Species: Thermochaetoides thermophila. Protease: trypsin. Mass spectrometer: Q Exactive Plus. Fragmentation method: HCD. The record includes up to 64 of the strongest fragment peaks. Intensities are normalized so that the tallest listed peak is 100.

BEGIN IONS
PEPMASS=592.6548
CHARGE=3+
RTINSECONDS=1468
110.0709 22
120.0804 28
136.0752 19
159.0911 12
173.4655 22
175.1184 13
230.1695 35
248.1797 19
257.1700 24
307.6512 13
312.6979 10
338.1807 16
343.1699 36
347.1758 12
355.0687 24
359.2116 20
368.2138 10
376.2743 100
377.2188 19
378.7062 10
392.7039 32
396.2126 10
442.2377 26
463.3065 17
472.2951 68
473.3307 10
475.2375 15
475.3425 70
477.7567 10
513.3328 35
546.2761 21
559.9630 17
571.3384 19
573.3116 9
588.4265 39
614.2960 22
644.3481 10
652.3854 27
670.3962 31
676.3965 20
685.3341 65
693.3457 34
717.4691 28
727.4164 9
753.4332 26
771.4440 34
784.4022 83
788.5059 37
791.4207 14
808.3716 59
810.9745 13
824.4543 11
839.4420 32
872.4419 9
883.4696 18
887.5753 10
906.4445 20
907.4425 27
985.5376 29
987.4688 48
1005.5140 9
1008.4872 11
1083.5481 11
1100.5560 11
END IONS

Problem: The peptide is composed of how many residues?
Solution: 10 residues in total.

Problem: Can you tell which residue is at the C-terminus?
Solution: K, lysine.

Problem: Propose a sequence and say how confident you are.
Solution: (tmt)-NINWDDIYHK(tmt)
Assignment confidence: near certain

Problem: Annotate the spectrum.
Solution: 376.2743 y1+; 513.3328 y2+; 257.1700 y2++; 676.3965 y3+; 571.3384 b3+; 872.4419 b5+; 987.4688 b6+; 1100.5560 b7+; 110.0709 imm. H; 136.0752 imm. Y; 159.0911 imm. W; 230.1695 whole tag

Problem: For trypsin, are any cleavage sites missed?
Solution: No, none.

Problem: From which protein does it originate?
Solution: Protein kinase C-like (CTHT_0037100, G0S7P8, Chaetomium thermophilum), residues 1082 to 1091.

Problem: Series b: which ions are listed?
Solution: b3, b5, b6 and b7.

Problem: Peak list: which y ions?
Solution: y1, y2 and y3.